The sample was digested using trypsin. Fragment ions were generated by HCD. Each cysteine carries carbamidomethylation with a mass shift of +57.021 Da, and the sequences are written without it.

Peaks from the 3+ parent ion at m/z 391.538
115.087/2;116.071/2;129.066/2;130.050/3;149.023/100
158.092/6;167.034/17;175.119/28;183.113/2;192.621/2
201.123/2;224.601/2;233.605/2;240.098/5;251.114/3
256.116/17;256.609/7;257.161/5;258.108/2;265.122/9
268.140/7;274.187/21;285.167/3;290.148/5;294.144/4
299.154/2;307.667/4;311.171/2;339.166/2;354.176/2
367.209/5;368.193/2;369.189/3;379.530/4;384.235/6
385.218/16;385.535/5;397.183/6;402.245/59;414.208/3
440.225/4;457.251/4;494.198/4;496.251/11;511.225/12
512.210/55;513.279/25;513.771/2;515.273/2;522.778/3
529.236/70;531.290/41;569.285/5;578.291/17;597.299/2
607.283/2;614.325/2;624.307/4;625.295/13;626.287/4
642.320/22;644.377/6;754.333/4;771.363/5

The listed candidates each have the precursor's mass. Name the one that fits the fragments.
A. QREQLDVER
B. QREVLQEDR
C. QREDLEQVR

(C)

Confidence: high
Ion assignments:
158.092 y1-NH3
175.119 y1
240.098 int(EQ-H2O)
256.116 b4-H2O^2+
256.609 b4-NH3^2+
257.161 y2-NH3
258.108 int(EQ)
265.122 b4^2+
268.140 b2-NH3
274.187 y2
285.167 b2
384.235 y3-H2O
385.218 y3-NH3
385.535 p-H2O^3+
397.183 b3-NH3
402.245 y3
414.208 b3
511.225 b4-H2O
512.210 b4-NH3
513.279 y4-H2O
513.771 y8-H2O^2+
522.778 y8^2+
529.236 b4
531.290 y4
614.325 a5
624.307 b5-H2O
625.295 b5-NH3
642.320 b5
644.377 y5
754.333 b6-NH3
771.363 b6